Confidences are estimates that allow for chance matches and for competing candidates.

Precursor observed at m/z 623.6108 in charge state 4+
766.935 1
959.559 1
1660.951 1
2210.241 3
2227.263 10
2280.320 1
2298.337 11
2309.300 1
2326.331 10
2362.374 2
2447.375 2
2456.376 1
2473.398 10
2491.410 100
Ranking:
* (ac)-SSKRTKTKTKKRPQRATSNVF (prob. 90%)
Elemental formula: C106H187N37O32 | Precursor mass error: -0.1 ppm | Bond coverage: 5 of 20 | From protein: Myosin regulatory light chain 12A (MYL12A, P19105) | Position in protein: 2-22
Annotation:
ion	m/z
y13++	766.935
b8	959.559
y14	1660.951
b19-NH3	2210.241
b19	2227.263
a20	2298.337
b20-NH3	2309.300
b20	2326.331
y20	2362.374
precursor	2491.410

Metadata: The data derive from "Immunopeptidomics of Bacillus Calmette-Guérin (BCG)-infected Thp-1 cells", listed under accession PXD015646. The sample: organism: Homo sapiens infected with Mycobacterium bovis BCG; strain: THP-1; material: macrophage-like cells (PMA-differentiated); treatment: infection with BCG-GFP; extract: HLA class I-bound peptides (W6/32 immunoprecipitation); fraction: pooled even HPLC fractions. The peptides were not produced by a protease digestion step. Recorded on Orbitrap Fusion Lumos.